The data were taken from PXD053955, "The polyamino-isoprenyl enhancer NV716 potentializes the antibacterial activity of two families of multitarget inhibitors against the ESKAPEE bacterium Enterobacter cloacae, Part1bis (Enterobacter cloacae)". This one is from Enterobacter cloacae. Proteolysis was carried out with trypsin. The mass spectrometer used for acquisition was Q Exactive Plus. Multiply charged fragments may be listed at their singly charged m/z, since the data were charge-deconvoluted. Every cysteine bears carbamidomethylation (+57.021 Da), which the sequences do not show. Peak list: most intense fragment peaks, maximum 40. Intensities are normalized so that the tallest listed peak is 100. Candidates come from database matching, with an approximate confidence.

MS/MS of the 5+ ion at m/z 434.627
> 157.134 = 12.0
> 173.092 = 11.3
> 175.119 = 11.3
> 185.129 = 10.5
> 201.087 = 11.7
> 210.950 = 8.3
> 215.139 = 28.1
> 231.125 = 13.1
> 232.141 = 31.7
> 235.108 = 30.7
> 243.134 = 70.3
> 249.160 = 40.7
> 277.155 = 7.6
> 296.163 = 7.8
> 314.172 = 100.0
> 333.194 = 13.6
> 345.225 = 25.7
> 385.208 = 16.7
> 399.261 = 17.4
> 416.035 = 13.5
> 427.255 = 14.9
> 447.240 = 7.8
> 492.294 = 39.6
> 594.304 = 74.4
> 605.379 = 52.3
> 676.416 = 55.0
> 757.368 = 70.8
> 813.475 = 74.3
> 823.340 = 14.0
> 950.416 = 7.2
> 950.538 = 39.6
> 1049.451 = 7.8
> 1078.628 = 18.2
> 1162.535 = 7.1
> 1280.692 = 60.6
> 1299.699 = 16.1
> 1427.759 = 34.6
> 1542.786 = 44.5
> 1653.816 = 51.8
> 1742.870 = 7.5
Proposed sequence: IEALAEDFSDKHHALFLGR
Reliability: 99%
Calculated mass: 2168.1015 Da | Explained intensity: 74% | Measured neutral mass: 2168.099 Da | Residues whose order the peaks leave open: I1-E2, A5-E6, S9-D10
Peak annotations:
175.119,y1
232.141,y2
345.225,y3
492.294,y4
605.379,y5
676.416,y6
813.475,y7
950.538,y8
1078.628,y9
1280.692,y11
1427.759,y12
1542.786,y13
1742.870,y15
243.134,b2
314.172,b3
427.255,b4
1653.816,y14-H2O
296.163,b3-H2O
215.139,a2
399.261,a4
157.134,int. AL-CO
173.092,int. EA-CO
185.129,int. AL
201.087,int. EA
235.108,int. FS
385.208,int. EALA